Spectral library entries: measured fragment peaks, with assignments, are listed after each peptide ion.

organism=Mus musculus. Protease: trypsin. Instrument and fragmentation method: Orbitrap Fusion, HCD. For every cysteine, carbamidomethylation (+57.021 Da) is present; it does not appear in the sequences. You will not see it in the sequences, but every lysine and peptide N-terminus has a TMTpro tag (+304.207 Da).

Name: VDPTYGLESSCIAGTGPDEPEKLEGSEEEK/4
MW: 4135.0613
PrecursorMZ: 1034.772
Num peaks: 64
114.956 10
136.076 22 immonium Y
139.468 9
173.496 100
173.506 40
183.149 9
199.013 9
223.249 9
230.170 21
233.181 16
305.217 25 tag ion
404.285 16 b1+
406.300 12
418.302 13
431.738 14
451.322 62 y1+
468.752 13
469.254 62
476.916 12
476.972 13
477.008 14
502.792 11
519.313 53 b2+
525.796 44
546.370 11
551.416 12
586.391 15
590.318 35
633.835 15
699.401 18 b4-H2O+
709.412 16 y3+
714.883 14
715.381 30
717.416 35 b4+
792.921 15
828.457 17
828.974 13 y9++
841.452 11
841.949 26
842.453 34
880.480 38 b5+
891.475 13
892.477 17
936.492 12
937.502 79 b6+
942.023 74 y11++
950.591 17
982.511 37 y6+
983.987 12
997.542 13 y12-H2O++
1004.564 22
1006.554 33 y12++
1025.616 20
1050.590 46 b7+
1112.585 55 y14++
1118.655 26
1140.599 16
1141.094 64 y15++
1179.628 31 b8+
1211.127 14 y17-H2O++
1220.131 47 y17++
1255.652 45 y18++
1288.885 12
1611.822 16
Reliability: 0.99

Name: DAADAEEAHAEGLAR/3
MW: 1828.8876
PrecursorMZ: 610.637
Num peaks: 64
102.055 20 immonium E
110.072 74 immonium H
120.081 11
148.963 9
149.509 9
149.517 12
149.527 9
149.535 15
149.545 32
149.554 42
149.566 79
149.576 38
149.585 29
149.594 18
149.604 9
149.612 10
166.442 9
173.502 17
175.120 30 y1+
180.152 10
181.108 8 int AH-CO
186.124 27
192.226 8
192.387 9
199.003 9
201.088 11 int AE
209.104 19 int AH
214.120 12
221.641 13
230.171 13
256.894 9
257.160 14
258.111 10 int AAD
264.730 10
299.064 14
334.821 10
355.072 20
356.072 25
377.206 35 y7++
416.263 40 y4+
472.483 11
491.282 23 b2+
517.441 10
533.301 12
545.307 39 y5+
562.320 28 b3+
584.351 15
616.343 100 y6+
634.831 11
677.346 72 b4+
686.361 22
748.383 47 b5+
753.401 58 y7+
785.431 18
824.437 31 y8+
877.427 34 b6+
900.455 16
937.890 12
942.524 18
953.481 22 y9+
1006.467 36 b7+
1044.332 13
1077.510 22 b8+
1268.596 14 y12+
Reliability: 0.99

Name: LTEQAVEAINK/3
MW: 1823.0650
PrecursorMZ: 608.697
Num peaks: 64
101.071 12 immonium Q
102.055 9 immonium E
120.081 18
136.076 36
143.118 6
157.134 6
173.493 8
173.503 25
201.087 7 int EA
229.118 16 int VE
230.081 6
230.170 14
233.181 5
240.098 7
305.215 28 tag ion
315.694 29
324.699 15
332.204 6
333.212 12
379.723 9
388.289 17
388.728 39
390.305 7 a1+
418.300 43 b1+
424.247 60
434.259 7
451.321 91 y1+
473.782 10
501.338 17 b2-H2O+
519.348 41 b2+
533.328 21
548.339 9 y2-NH3+
562.354 9
565.365 86 y2+
579.381 6
580.365 22
632.433 6
646.410 19
648.391 35 b3+
663.402 8
665.416 9
678.449 19 y3+
679.441 9
680.428 7
728.402 6
747.460 15
748.462 18
749.481 18 y4+
774.472 8
776.450 58 b4+
819.490 6 a5+
830.463 5 b5-NH3+
847.488 100 b5+
861.503 9 y5-NH3+
862.500 13
878.531 13 y5+
901.473 5
902.531 10
919.485 7
932.536 6
933.534 13
946.555 15 b6+
1075.599 10 b7+
1146.638 7 b8+
Reliability: 0.99